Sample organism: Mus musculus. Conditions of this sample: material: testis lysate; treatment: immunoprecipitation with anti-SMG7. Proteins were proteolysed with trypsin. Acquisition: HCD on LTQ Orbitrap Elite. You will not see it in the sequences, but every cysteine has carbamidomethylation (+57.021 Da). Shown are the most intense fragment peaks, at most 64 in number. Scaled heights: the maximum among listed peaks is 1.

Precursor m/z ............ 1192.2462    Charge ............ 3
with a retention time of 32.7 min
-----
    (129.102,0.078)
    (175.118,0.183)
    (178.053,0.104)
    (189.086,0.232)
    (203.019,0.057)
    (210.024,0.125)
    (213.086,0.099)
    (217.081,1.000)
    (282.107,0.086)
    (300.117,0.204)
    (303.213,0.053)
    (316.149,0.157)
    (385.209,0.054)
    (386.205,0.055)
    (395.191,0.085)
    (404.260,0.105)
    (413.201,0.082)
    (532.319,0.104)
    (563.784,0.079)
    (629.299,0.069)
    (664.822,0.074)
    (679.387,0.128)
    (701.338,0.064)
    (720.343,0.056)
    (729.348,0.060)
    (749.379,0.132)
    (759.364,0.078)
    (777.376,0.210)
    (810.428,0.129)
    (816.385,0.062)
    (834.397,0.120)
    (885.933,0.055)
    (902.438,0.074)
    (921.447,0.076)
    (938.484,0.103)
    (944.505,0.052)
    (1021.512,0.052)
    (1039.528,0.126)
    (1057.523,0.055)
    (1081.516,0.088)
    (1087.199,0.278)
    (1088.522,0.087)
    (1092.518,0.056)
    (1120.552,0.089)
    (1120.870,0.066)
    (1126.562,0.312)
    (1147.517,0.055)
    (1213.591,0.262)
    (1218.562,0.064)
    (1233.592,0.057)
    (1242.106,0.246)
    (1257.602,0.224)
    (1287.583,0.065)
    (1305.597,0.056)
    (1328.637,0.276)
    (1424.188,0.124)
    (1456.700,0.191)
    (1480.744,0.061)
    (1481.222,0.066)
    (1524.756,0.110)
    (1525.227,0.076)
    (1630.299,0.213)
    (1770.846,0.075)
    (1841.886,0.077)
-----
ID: SEVPDSLN(-nh3)GPLGPSEASIASNLQAMSTQMFQTKR (0.70)
Precursor neutral mass: 3573.717 Da
Peak identities: 175.118 [y1], 189.086 [a2], 213.086 [PD internal], 217.081 [b2], 282.107 [PDS-H2O internal], 300.117 [PDS internal], 303.213 [y2], 316.149 [b3], 385.209 [a4], 395.191 [b4-H2O], 404.260 [y3], 413.201 [b4], 532.319 [y4], 563.784 [y9++], 629.299 [y10++], 664.822 [y11++], 679.387 [y5], 720.343 [y12-NH3++], 810.428 [y6], 885.933 [y15++], 921.447 [y16++], 938.484 [y7], 1021.512 [y18++], 1039.528 [y8], 1092.518 [b11], 1126.562 [y9], 1213.591 [y22++], 1233.592 [y23-NH3++], 1242.106 [y23++], 1257.602 [y10], 1328.637 [y11], 1424.188 [y27++], 1456.700 [y12], 1630.299 [y31++], 1770.846 [y15], 1841.886 [y16]